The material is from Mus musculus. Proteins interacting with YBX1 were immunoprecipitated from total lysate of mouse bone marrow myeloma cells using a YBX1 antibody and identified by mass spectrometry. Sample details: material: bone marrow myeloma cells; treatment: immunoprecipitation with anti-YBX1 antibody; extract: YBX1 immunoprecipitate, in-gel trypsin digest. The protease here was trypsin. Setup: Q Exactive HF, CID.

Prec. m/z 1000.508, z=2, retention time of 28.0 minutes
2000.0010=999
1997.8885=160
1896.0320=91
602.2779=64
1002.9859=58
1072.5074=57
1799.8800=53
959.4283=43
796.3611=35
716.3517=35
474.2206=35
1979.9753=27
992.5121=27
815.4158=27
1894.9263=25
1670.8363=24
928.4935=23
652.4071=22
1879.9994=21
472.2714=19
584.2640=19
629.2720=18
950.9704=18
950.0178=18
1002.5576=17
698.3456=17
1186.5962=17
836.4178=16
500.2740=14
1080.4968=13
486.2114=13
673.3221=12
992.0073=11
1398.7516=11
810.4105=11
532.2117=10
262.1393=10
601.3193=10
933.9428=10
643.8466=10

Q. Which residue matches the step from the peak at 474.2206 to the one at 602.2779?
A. Here the gap is 128.0573, a match for glutamine (Q) with its residue mass of 128.0586.

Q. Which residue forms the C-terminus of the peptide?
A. K, lysine.

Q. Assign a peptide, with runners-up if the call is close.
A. VTEGLTDVILYH[Carbamidomethyl]QPDDK (strong)

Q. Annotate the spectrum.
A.
- y2, 262.1393
- y4, 474.2206
- y5, 602.2779
- y6, 796.3611
- y7, 959.4283
- y8, 1072.5074
- y14, 1670.8363
- y15, 1799.8800
- y16++, 950.9704
- b5, 500.2740
- b6, 601.3193
- b7, 716.3517
- b8, 815.4158
- b9, 928.4935
- y5-H2O, 584.2640
- b7-H2O, 698.3456
- precursor, 2000.0010
- int YH[Carbamidomethyl]Q, 486.2114

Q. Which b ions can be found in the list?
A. b5, b6, b7, b8 and b9.

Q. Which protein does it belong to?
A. Heterogeneous nuclear ribonucleoprotein Q (Syncrip, Q7TMK9), residues 266 to 282.

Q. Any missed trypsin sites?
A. The peptide contains none.

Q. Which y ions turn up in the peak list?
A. y2, y4, y5, y6, y7, y8, y14, y15 and y16.